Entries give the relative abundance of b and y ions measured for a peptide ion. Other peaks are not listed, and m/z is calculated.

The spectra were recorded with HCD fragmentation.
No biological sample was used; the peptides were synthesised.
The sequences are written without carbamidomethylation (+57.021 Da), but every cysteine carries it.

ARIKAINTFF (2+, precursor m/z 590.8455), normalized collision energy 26
166.086 / 18 = y1
228.146 / 4 = b2
313.155 / 40 = y2
341.230 / 4 = b3
384.248 / 7 = b7++
414.202 / 5 = y3
434.772 / 32 = b8++
469.325 / 15 = b4
508.306 / 100 = b9++
528.245 / 4 = y4
540.362 / 14 = b5
653.446 / 33 = b6
767.489 / 43 = b7
868.536 / 31 = b8
1015.605 / 9 = b9

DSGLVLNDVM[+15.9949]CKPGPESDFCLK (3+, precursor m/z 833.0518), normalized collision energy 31
147.113 / 17 = y1
203.066 / 12 = b2
260.088 / 66 = b3
260.197 / 13 = y2
373.172 / 100 = b4
420.228 / 10 = y3
472.240 / 39 = b5
498.229 / 8 = y8++
567.296 / 23 = y4
575.266 / 5 = y10++
585.324 / 10 = b6
639.313 / 9 = y11++
682.323 / 7 = y5
719.329 / 5 = y12++
769.355 / 11 = y6
792.846 / 26 = y13++
814.394 / 5 = b8
842.381 / 24 = y14++
899.894 / 20 = y15++
956.916 / 51 = y16++
995.450 / 12 = y8
1013.458 / 71 = y17++
1052.472 / 13 = y9
1062.992 / 41 = y18++
1149.525 / 94 = y10
1277.620 / 5 = y11
1437.650 / 6 = y12

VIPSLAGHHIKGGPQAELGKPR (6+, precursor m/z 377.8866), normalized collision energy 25
175.119 / 43 = y1
213.160 / 63 = b2
229.148 / 10 = y4++
272.172 / 64 = y2
285.690 / 70 = y5++
310.213 / 6 = b3
332.526 / 8 = y9+++
350.211 / 8 = y6++
385.730 / 31 = y7++
397.245 / 25 = b4
400.267 / 11 = y3
413.239 / 17 = y12+++
457.288 / 100 = y4
496.620 / 47 = y14+++
498.284 / 8 = b15+++
498.285 / 8 = y9++
542.306 / 11 = y15+++
555.307 / 30 = y11++
561.313 / 27 = y16+++
570.372 / 63 = y5
584.992 / 81 = y17+++
619.354 / 14 = y12++
699.415 / 17 = y6
744.426 / 15 = y14++
770.452 / 15 = y7